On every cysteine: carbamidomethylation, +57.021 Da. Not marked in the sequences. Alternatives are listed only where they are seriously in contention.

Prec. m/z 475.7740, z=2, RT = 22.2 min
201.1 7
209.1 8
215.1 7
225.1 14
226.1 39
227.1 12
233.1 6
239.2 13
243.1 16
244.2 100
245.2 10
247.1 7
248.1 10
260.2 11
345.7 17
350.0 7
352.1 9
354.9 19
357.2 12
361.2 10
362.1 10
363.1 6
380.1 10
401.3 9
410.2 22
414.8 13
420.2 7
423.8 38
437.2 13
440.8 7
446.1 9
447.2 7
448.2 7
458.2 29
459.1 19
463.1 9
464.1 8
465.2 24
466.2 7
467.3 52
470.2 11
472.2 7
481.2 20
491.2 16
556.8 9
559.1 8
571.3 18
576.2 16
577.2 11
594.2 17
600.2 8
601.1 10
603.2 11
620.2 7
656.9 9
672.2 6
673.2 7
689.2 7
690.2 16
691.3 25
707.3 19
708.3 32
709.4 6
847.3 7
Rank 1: NQHTLLPK (confident, 99%)
Modifications: none
Molecular formula: C42H71N13O12
Mass error: -1.1 ppm
Backbone bonds with an ion: 5 of 7
Source protein: GTP cyclohydrolase FolE2 (folE2, P94398)
Location: 2-9
Order taken from the database: N1-Q2, P7-K8
Identified fragments: 215.1: a2 | 225.1: b2-H2O | 226.1: y2-H2O or b2-NH3 | 243.1: b2 | 244.2: y2 | 352.1: a3 | 354.9: y6++ | 357.2: y3 | 380.1: b3 | 463.1: b4-H2O | 470.2: y4 | 481.2: b4 | 571.3: y5 | 576.2: b5-H2O | 594.2: b5 | 689.2: b6-H2O | 707.3: b6 | 708.3: y6 | 709.4: y6 M+1

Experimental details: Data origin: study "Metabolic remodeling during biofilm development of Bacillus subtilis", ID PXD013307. Species of origin: Bacillus subtilis subsp. subtilis NCIB 3610 = ATCC 6051 = DSM 10. Sample details: strain: NCIB 3610; material: pellicle biofilm cells; time: 28 h. Peptides were produced with trypsin as the protease. MS2 fragmentation method: HCD. The fragment scans are low resolution (about ±0.5 m/z).